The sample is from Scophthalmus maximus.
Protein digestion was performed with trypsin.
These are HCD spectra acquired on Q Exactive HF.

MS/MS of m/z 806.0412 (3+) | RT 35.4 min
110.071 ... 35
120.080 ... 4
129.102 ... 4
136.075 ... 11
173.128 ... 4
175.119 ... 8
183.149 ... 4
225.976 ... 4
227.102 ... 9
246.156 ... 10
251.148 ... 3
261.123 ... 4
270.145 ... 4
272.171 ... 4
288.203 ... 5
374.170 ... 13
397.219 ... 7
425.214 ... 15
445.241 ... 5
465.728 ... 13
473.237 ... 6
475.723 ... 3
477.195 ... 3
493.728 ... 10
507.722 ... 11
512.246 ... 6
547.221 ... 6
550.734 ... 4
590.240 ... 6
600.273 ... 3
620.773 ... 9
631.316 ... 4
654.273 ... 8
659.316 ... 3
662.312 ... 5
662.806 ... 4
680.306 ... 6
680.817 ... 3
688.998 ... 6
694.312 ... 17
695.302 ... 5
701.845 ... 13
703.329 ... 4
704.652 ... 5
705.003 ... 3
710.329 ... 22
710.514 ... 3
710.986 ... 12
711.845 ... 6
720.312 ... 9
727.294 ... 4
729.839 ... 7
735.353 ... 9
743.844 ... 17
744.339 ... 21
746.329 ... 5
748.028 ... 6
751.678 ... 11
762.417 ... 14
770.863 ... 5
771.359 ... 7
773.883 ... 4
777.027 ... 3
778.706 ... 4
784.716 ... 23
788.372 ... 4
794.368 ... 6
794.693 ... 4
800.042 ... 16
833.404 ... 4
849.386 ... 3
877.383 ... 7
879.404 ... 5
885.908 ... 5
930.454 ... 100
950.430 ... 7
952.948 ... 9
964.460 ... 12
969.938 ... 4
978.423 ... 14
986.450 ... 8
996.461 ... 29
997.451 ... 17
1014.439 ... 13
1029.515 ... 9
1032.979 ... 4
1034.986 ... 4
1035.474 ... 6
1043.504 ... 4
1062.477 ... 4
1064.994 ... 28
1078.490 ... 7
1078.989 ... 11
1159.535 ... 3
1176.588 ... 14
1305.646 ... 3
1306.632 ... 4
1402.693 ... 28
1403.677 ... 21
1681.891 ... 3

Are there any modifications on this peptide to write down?
Yes, as follows: oxidation on M7.

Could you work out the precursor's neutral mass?
It comes to 2415.102 Da, via (m/z − 1.00728) × 3.

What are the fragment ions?
175.12 -> y1 | 246.16 -> y2 | 720.31 -> y6 | 833.40 -> y7 | 930.45 -> y8 | 465.73 -> y8^2 | 1029.52 -> y9 | 1176.59 -> y10 | 1305.65 -> y11 | 1402.69 -> y12 | 701.85 -> y12^2 | 879.40 -> y15^2 | 952.95 -> y16^2 | 996.46 -> y17^2 | 1064.99 -> y18^2 | 710.33 -> y18^3 | 748.03 -> y19^3 | 425.21 -> b4 | 512.25 -> b5 | 659.32 -> b6 | 877.38 -> b8 | 1014.44 -> b9 | 507.72 -> b9^2 | 620.77 -> b11^2 | 694.31 -> b12^2 | 743.84 -> b13^2 | 964.46 -> y17-64^2 | 270.15 -> b3-18 | 397.22 -> a4 | 631.32 -> a6 | 849.39 -> a8 | 986.45 -> a9 | 784.72 -> parent-64^3 | 800.04 -> parent-18^3 | 227.10 -> internal PE | 251.15 -> internal IH | 374.17 -> internal PEF | 473.24 -> internal PEFV | 110.07 -> H immonium | 120.08 -> F immonium | 744.34 -> b13^2 isotope

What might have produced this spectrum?
SSIHSFM(+15.99)AHPEFVPLSEEEAR - 90%